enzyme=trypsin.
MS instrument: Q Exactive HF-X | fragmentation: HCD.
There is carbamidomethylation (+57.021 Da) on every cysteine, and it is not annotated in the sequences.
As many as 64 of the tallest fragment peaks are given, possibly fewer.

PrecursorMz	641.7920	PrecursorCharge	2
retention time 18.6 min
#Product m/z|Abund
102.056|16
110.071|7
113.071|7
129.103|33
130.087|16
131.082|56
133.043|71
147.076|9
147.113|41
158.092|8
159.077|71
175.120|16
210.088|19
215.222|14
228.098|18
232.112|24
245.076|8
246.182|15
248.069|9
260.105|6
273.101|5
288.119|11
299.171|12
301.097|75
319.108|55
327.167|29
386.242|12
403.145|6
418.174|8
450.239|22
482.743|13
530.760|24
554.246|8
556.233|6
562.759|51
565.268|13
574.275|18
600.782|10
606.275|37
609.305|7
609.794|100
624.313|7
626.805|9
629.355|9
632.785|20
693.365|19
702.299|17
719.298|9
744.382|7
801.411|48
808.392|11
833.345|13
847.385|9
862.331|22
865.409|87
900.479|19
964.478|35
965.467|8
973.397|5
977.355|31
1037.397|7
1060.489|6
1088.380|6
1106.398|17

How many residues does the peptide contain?
12 residues long.

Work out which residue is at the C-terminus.
That is lysine (K).

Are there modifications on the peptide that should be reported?
Yes. Present: oxidation on M10.

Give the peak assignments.
147.113 y1 +K, 246.182 y2 +V, 450.239 y4 +GM(+15.99), 565.268 y5 +D, 693.365 y6 +K, 808.392 y7 +D, 865.409 y8 +G, 964.478 y9 +V, 482.743 y9²⁺, 562.759 y10²⁺ +C, 606.275 y11²⁺ +S, 159.077 b2 +AS, 319.108 b3 +C, 418.174 b4 +V, 833.345 b8, 1037.397 b10 +GM(+15.99), 129.103 y1-H2O, 130.087 y1-NH3, 386.242 y4-CH4SO, 801.411 y8-CH4SO, 900.479 y9-CH4SO, 530.760 y10-CH4SO²⁺, 554.246 y10-NH3²⁺, 574.275 y11-CH4SO²⁺, 301.097 b3-H2O, 131.082 a2, 609.794 precursor-CH4SO²⁺, 632.785 precursor-H2O²⁺, 232.112 internal CV-CO, 248.069 internal SC, 260.105 internal CV, 133.043 imm C(cam)

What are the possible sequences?
  ASCVGDKDGM(+15.99)VK (high, 99%)

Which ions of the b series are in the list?
b2, b3, b4, b8 and b10.